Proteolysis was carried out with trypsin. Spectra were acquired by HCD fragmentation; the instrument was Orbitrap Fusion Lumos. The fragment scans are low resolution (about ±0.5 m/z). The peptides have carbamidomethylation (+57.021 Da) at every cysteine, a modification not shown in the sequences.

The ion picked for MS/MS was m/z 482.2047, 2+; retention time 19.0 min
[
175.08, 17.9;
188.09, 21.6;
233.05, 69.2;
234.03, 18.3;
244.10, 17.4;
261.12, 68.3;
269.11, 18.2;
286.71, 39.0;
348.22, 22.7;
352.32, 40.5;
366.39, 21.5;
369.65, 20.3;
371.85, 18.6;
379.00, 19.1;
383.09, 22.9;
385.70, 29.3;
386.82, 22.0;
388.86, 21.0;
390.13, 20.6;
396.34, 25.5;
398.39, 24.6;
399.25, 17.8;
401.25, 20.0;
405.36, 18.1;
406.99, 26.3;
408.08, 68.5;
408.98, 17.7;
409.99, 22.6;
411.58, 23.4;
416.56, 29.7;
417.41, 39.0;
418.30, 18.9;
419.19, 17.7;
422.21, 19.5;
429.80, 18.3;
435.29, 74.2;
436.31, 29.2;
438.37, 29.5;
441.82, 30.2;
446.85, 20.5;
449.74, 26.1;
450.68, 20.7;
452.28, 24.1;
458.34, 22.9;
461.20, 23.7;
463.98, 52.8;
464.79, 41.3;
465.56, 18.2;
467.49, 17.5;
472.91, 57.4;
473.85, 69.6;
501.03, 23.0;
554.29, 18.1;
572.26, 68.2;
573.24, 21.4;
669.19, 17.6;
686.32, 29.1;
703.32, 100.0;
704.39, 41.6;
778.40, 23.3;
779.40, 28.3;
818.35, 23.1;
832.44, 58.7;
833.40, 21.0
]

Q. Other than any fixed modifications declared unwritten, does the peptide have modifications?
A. No, none.

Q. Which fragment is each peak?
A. 348.22 y(3) +NSK, 435.29 y(4) +S, 572.26 y(5) +H, 286.71 y(5)++, 703.32 y(6) +M, 352.32 y(6)++, 832.44 y(7) +E, 261.12 b(2) +ME, 554.29 y(5)-H2O, 686.32 y(6)-NH3, 233.05 a(2), 472.91 parent-H2O++, 436.31 y(4) isotope, 573.24 y(5) isotope, 704.39 y(6) isotope, 833.40 y(7) isotope

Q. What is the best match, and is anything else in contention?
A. MEMHSNSK
Probability: 0.99